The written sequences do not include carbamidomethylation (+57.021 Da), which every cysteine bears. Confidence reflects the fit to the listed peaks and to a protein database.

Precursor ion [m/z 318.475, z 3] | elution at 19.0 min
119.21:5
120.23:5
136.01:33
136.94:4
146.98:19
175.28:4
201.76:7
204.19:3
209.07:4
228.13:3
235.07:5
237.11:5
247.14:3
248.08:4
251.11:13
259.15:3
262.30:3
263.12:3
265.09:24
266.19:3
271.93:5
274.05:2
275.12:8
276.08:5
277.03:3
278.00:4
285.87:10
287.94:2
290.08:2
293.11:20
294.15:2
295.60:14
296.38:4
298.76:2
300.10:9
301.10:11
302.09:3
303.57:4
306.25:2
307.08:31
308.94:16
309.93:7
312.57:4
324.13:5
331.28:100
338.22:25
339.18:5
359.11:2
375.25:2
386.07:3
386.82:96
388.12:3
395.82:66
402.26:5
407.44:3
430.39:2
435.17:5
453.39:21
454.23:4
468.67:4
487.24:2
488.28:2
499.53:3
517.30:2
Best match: YEAHDYR (99%)
Modified residues: none
Elemental formula: C42H56N12O14
Calculated mass: 952.4039 Da
Explained intensity: 63%
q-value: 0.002
Termini: one end was not made by the enzyme
Order not shown by the fragments: Y6-R7
Fragment matches: 136.01 (immonium Y), 251.11 (b4(2+)), 265.09 (a2), 293.11 (b2), 295.60 (y4(2+)), 308.94 (b5(2+)), 331.28 (y5(2+)), 338.22 (y2), 386.82 (y6-H2O(2+)), 395.82 (y6(2+)), 453.39 (y3), 454.23 (y3 13C)

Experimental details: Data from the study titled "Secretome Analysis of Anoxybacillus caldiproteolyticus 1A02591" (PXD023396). The sample is from Thermaerobacillus caldiproteolyticus. The protein sample was treated with trypsin for digestion. Measured on LTQ Orbitrap Elite (CID). MS2 resolution: low (0.5 m/z tolerance).